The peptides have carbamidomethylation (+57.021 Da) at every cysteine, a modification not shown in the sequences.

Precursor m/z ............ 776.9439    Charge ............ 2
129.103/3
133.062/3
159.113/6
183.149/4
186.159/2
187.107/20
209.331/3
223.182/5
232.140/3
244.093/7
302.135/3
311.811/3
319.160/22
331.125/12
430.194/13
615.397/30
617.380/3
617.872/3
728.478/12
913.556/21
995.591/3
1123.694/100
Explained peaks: 129.103 -> y1-H2O; 159.113 -> a2; 187.107 -> b2; 244.093 -> int. DQ; 302.135 -> b3; 331.125 -> int. SDQ; 430.194 -> b4; 615.397 -> y6; 617.872 -> y12-NH3 2+; 728.478 -> y7; 913.556 -> y9; 1123.694 -> y11
Candidate sequences:
* VSDQPINAIGGVRVK, fairly confident
Molecular formula: C67H117N21O21 | Explained intensity: 82% | Cleavages seen: 6 of 14 | From protein: A-type ATP synthase subunit E (atpE, A0A060HIZ5) | Order taken from the database: V1-S2, P5-I6, N7-A8, G10-K15

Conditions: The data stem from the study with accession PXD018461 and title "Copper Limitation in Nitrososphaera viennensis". Derived from Nitrososphaera viennensis EN76. Conditions of this sample: strain: EN76; material: cells; treatment: copper limitation (TETA chelator); time: 13 days; extract: TRIzol protein extract. Peptides were produced with trypsin as the protease. MS instrument: Q Exactive Plus. Fragment peaks have been charge-reduced to 1+ wherever their charge could be determined.